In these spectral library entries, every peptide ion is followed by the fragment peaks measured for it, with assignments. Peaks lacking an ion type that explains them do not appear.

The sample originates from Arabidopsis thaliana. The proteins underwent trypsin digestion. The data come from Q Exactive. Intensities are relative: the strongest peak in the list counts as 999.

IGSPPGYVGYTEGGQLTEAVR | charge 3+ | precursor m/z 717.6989
"345.23","133" = y3
"415.20","103" = internal PPGY
"575.32","678" = y5
"644.34","44" = a7
"654.33","105" = b7-H2O
"672.34","246" = b7
"688.40","571" = y6
"771.41","174" = b8
"799.44","84" = y7-NH3
"810.42","52" = b9-H2O
"816.46","305" = y7
"828.43","165" = b9
"873.48","306" = y8
"898.96","80" = y17^2+
"913.48","122" = y9-NH3
"930.50","999" = y9
"938.47","145" = y18-H2O^2+
"947.47","256" = y18^2+
"973.48","65" = b10-H2O
"991.50","140" = b10
"1041.53","114" = y10-H2O
"1059.55","480" = y10
"1074.53","79" = b11-H2O
"1160.60","362" = y11
"1380.68","277" = y13
Estimated confidence: 0.99

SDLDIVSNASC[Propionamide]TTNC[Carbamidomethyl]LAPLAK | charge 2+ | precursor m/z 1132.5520
"413.17","51" = b4-H2O
"428.28","257" = y4
"516.27","69" = a5
"544.26","151" = b5
"615.33","13" = a6
"625.32","15" = b6-H2O
"643.34","64" = b6
"772.44","35" = y7
"886.49","67" = y8
"897.44","11" = b9-H2O
"915.44","52" = b9
"987.53","77" = y9
"1088.58","85" = y10
"1262.62","205" = y11
"1349.66","473" = y12
"1420.70","249" = y13
"1534.74","330" = y14
"1604.75","122" = y15-NH3
"1621.77","999" = y15
"1720.84","456" = y16
Estimated confidence: 0.90